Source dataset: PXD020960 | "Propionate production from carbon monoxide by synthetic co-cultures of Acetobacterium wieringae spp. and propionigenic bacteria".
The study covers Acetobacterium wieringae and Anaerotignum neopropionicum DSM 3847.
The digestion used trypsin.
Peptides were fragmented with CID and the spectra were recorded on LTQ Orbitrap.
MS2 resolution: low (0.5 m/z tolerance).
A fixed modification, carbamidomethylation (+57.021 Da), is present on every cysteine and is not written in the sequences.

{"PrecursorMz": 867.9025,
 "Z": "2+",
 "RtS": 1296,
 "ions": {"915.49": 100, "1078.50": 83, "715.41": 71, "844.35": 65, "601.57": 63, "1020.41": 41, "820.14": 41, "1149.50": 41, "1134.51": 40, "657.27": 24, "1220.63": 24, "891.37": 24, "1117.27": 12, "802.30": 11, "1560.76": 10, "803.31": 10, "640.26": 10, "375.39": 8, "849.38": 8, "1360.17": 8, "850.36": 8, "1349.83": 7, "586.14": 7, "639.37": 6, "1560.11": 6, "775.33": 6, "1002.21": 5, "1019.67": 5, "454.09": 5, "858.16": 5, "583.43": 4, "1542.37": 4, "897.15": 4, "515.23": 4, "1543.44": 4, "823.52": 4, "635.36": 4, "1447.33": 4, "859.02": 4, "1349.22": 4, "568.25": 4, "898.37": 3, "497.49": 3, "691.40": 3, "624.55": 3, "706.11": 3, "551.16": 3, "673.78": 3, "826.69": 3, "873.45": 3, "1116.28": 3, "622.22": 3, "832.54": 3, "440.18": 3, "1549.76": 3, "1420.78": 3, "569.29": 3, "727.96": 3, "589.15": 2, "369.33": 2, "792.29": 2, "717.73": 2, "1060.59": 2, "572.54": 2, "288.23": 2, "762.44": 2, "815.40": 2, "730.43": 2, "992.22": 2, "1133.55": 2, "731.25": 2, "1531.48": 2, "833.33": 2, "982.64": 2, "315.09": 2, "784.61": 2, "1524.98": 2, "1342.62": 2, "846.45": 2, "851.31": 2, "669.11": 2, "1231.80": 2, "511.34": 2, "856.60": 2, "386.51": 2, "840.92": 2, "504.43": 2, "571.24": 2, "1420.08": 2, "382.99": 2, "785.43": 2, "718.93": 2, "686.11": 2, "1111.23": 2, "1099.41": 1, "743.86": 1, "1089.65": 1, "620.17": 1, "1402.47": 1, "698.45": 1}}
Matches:
* GQEAEAAYAENPESIR, 0.99
Modified residues: none | Bonds covered: 12 of 15 | Protein: Endo-1,4-beta-xylanase A (xynA1_1, A0A136WID8) | Residues: 855-870 | Protein's organism: Anaerotignum neopropionicum | Measured neutral mass: 1733.790 Da | Specificity: one end was not made by the enzyme
Explained peaks: 288.23 y2+, 375.39 y3+, 715.41 y6+, 844.35 y7+, 915.49 y8+, 1078.50 y9+, 1149.50 y10+, 1220.63 y11+, 1420.78 y13+, 1549.76 y14+, 775.33 y14++, 515.23 b5+, 586.14 b6+, 657.27 b7+, 820.14 b8+, 891.37 b9+, 1020.41 b10+, 1134.51 b11+, 1560.76 b15+, 1060.59 y9-H2O+, 568.25 b6-H2O+, 639.37 b7-H2O+, 640.26 b7-NH3+, 802.30 b8-H2O+, 873.45 b9-H2O+